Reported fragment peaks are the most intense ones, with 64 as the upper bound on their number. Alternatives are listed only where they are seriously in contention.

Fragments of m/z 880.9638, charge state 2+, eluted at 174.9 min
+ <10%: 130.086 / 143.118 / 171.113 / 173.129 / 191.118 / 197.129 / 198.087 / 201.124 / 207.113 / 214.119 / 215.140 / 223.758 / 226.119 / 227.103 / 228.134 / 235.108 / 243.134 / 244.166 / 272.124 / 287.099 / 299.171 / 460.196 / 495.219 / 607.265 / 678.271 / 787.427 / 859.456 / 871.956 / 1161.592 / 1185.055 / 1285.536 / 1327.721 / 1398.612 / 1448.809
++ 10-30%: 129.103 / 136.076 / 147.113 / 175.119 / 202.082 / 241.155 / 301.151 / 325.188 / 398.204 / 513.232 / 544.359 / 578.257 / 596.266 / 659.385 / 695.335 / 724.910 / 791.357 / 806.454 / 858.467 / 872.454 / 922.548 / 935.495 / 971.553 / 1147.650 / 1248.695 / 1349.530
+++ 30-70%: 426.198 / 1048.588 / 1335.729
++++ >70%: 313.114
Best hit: [Delta:H(2)C(2)]-NGDLSTVLEFDQLRK - fairly confident
Modifications: an acetaldehyde adduct on the N-terminus | Calculated monoisotopic mass: 1759.9105 Da | Bonds covered: 11 of 14
Peak annotations:
313.114  b3
1048.588  y8
426.198  b4
1335.729  y11
935.495  y7
695.335  b7-H2O
129.103  y1-H2O
1248.695  y10
1147.650  y9
544.359  y4
147.113  y1
806.454  y6
872.454  prec-NH3++
659.385  y5
513.232  b5
724.910  y12++
398.204  a4
596.266  b6-H2O
130.086  y1-NH3
495.219  b5-H2O
871.956  prec-H2O++
201.124  internal LS
1448.809  y12
198.087  b2
215.140  internal LE-CO
173.129  internal LS-CO
243.134  internal LE

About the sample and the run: Organism of origin: Drosophila melanogaster. Recorded for this sample: strain: S2R+; material: cells; genotype: control knockdown (lacZ dsRNA). Digest: trypsin. The measurements used Q Exactive Plus as the mass spectrometer and HCD for fragmentation.